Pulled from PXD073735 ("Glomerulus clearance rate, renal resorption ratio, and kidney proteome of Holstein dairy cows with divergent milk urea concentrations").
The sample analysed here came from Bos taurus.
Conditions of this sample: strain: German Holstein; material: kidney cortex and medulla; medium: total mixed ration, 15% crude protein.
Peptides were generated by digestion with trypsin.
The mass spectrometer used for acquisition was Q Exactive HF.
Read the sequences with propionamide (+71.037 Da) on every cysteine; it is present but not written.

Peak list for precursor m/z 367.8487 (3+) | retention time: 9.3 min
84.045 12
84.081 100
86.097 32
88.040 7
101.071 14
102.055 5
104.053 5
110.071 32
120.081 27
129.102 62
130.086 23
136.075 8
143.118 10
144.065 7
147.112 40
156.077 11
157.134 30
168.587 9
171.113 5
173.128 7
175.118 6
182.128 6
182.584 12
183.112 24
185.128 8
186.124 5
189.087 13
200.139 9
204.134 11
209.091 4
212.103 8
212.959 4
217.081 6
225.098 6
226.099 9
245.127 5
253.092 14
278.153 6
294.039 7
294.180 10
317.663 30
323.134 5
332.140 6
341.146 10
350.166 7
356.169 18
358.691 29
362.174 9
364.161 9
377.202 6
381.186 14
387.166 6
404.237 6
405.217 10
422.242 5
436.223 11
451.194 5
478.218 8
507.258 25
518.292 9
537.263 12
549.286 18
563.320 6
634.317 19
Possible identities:
  KDHSPDQFK (99%)
PTMs: none
Calculated monoisotopic mass: 1100.5251 Da
Precursor mass error: -0.7 ppm
Matched intensity: 54%
Backbone bonds with an ion: 6 of 8
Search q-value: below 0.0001
Source protein: Enoyl-[acyl-carrier-protein] reductase, mitochondrial (MECR, Q7YS70)
Species: Bos taurus
Precursor neutral mass: 1100.524 Da
Order not shown by the fragments: K1-H3
Interpreted peaks:
imm. K-NH3 84.08
y1-H2O 129.10
y1 147.11
imm. H 110.07
y5++ 317.66
imm. F 120.08
y1-NH3 130.09
y5 634.32
imm. Q 101.07
b3 381.19
y4 537.26
b3-NH3++ 182.58
imm. Q-NH3 84.05
y3-NH3 405.22
y2 294.18
int PDQ 341.15
parent-NH3+++ 362.17
b4-NH3++ 226.10
b3-NH3 364.16
b8++ 478.22
imm. D 88.04
b6-NH3++ 332.14
b4-NH3 451.19
y3 422.24